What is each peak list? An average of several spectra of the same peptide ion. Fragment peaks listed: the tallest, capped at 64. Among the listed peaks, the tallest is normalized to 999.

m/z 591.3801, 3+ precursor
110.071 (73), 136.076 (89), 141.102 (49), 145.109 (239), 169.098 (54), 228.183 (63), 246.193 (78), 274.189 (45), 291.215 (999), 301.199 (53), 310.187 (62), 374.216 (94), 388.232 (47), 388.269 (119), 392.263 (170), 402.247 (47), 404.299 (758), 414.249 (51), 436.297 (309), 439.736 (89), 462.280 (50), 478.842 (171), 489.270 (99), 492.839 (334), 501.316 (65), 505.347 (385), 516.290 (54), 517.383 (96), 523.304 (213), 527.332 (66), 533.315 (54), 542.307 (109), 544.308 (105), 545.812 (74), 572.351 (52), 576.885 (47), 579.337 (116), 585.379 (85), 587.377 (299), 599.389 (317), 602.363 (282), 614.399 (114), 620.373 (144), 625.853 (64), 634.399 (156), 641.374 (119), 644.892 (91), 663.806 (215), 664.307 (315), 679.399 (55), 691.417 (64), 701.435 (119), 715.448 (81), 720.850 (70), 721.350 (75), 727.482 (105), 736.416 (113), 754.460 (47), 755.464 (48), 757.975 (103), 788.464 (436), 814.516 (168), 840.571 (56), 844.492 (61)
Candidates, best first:
- (+144.10)-LLLDK(+144.10)LPADTIK(+144.10) (99%)
Mods: an iTRAQ 4-plex tag on the N-terminus, an iTRAQ 4-plex tag on K5 and an iTRAQ 4-plex tag on K12 | Theoretical neutral mass: 1771.1184 Da | Bond coverage: 11 of 11
Explained peaks:
* 291.22 = y1
* 404.30 = y2
* 505.35 = y3
* 620.37 = y4
* 691.42 = y5
* 788.46 = y6
* 587.38 = y8^2
* 644.89 = y9^2
* 701.44 = y10^2
* 757.98 = y11^2
* 599.39 = b4
* 436.30 = b5^2
* 492.84 = b6^2
* 576.89 = b8^2
* 634.40 = b9^2
* 274.19 = y1-NH3
* 602.36 = y4-H2O
* 585.38 = prec-H2O^3
* 141.10 = int(PA-CO)
* 169.10 = int(PA)
* 388.23 = int(DK(+144.10))
* 501.32 = int(LDK(+144.10))
* 614.40 = int(LLDK(+144.10))
* 145.11 = whole tag

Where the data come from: Species sampled: Plasmodium falciparum. Tandem mass spectra were obtained by HCD.